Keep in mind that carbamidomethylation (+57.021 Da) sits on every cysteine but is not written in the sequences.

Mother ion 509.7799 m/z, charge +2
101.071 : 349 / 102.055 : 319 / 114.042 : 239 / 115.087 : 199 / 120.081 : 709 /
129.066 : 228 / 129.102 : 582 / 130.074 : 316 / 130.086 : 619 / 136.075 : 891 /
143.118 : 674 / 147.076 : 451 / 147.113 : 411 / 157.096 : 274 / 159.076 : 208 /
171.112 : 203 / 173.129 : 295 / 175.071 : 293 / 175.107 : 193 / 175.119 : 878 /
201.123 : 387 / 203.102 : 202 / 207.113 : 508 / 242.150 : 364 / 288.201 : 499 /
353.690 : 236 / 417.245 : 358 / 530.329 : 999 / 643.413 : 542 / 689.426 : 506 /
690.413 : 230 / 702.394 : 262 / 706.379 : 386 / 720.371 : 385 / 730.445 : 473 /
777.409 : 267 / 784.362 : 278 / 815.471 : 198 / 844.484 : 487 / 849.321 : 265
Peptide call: SSNSLLELR
Certainty: 99%
PTMs: none
Theoretical neutral mass: 1017.5455 Da
Share of listed intensity explained: 33%
Backbone bonds with an ion: 7 of 8
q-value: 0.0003
Source protein: Uncharacterized protein (AXG93_777s1030, A0A176VRW4)
Protein positions: 313-321
Species: Marchantia polymorpha
Stretches of unproven order: none
Marked peaks:
101.071 : 349 (?) / 102.055 : 319 (immonium E) / 114.042 : 239 (?) / 115.087 : 199 (?) / 120.081 : 709 (?) /
129.066 : 228 (?) / 129.102 : 582 (?) / 130.074 : 316 (?) / 130.086 : 619 (?) / 136.075 : 891 (?) /
143.118 : 674 (?) / 147.076 : 451 (a2) / 147.113 : 411 (?) / 157.096 : 274 (?) / 159.076 : 208 (?) /
171.112 : 203 (?) / 173.129 : 295 (?) / 175.071 : 293 (b2) / 175.107 : 193 (?) / 175.119 : 878 (y1) /
201.123 : 387 (?) / 203.102 : 202 (?) / 207.113 : 508 (?) / 242.150 : 364 (?) / 288.201 : 499 (y2) /
353.690 : 236 (?) / 417.245 : 358 (y3) / 530.329 : 999 (y4) / 643.413 : 542 (y5) / 689.426 : 506 (?) /
690.413 : 230 (?) / 702.394 : 262 (?) / 706.379 : 386 (?) / 720.371 : 385 (?) / 730.445 : 473 (y6) /
777.409 : 267 (?) / 784.362 : 278 (?) / 815.471 : 198 (?) / 844.484 : 487 (y7) / 849.321 : 265 (?)

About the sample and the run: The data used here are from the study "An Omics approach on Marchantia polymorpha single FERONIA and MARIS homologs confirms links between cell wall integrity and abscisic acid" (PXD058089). Sample organism: Marchantia polymorpha. Sample conditions: run type: fraction series; material: thallus with rhizoids; pooled conditions: Tak-1, Tak-2, Mpfer-1, Mpmri-1; extract: strong cation exchange fractionation; fraction: SCX fraction 6. The peptides come from proteins digested with trypsin. Fragment spectra were generated by HCD and measured on Q Exactive Plus.